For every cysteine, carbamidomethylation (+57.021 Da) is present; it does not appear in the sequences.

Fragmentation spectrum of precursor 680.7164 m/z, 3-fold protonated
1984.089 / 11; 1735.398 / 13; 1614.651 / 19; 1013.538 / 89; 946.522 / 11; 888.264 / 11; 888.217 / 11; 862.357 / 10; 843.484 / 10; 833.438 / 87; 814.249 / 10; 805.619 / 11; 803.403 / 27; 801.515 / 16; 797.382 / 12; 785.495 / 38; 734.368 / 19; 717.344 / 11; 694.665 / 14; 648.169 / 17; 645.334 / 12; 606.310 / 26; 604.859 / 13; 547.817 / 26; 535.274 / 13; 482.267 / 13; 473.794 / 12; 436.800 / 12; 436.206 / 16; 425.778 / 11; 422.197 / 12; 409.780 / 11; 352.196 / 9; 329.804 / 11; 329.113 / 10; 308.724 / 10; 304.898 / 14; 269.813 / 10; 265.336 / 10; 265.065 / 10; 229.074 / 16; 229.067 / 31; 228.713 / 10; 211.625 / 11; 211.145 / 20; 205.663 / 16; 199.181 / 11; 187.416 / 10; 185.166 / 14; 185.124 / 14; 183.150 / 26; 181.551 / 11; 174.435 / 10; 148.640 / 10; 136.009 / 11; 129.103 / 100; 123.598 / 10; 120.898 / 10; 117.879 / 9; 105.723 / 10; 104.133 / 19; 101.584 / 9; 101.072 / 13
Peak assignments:
  101.072 imm(Q)
  129.103 b2(2+)
  436.206 y4
  482.267 b10-H2O(2+)
  535.274 y5
  547.817 b11(2+)
  606.310 y6
  717.344 y7-NH3
  734.368 y7
  833.438 y8
  946.522 y9
First choice: KKPAGPSVSELIVQAVSSS(fo)K
Conf.: 0.15
Also possible: KKPAGPSVSELIVQAVS(fo)SSK 0.15; KKPAGPSVSELIVQAVSS(fo)SK 0.15; another sequence or form 0.55

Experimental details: Sample: Mus musculus. Protein digestion was performed with trypsin. The peptides were measured on Q Exactive HF. Where isotope peaks gave a fragment's charge, it was converted to its singly charged m/z.